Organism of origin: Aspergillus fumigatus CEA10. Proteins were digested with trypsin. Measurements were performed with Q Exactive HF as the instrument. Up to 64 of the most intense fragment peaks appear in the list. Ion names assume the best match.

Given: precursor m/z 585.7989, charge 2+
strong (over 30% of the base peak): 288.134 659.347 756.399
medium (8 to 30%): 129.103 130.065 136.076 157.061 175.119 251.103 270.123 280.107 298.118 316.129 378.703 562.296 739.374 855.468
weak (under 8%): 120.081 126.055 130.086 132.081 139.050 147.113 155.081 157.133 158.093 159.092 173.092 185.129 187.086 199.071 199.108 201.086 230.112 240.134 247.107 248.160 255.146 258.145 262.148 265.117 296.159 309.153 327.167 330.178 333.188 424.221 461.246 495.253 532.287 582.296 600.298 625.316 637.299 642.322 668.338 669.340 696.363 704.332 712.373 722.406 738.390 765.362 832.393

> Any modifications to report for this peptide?
Negative.

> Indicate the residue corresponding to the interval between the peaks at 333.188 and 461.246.
The gap is 128.058, which matches glutamine (Q), residue mass 128.059.

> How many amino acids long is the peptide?
10 residues in total.

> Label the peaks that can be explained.
175.119: y1 +R, 262.148: y2 +S, 333.188: y3 +A, 461.246: y4 +Q, 562.296: y5 +T, 659.347: y6 +P, 330.178: y6++, 756.399: y7 +P, 378.703: y7++, 855.468: y8 +V, 316.129: b2 +EW, 158.093: y1-NH3, 642.322: y6-NH3, 738.390: y7-H2O, 739.374: y7-NH3, 298.118: b2-H2O, 288.134: a2, 199.108: PT internal, 230.112: TQ internal, 296.159: PPT internal, 309.153: PTQ-H2O internal, 327.167: PTQ internal, 424.221: PPTQ internal, 495.253: PPTQA internal, 159.092: Imm-W

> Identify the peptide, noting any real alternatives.
EWVPPTQASR [0.99]

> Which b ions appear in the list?
b2.

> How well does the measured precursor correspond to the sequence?
The theoretical m/z is 585.7987, which gives an error of +0.3 ppm.

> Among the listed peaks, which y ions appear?
y1, y2, y3, y4, y5, y6, y7 and y8.

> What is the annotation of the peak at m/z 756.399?
That's y7 at m/z 756.399, in other words the last 7 residues (PPTQASR), charge 1+.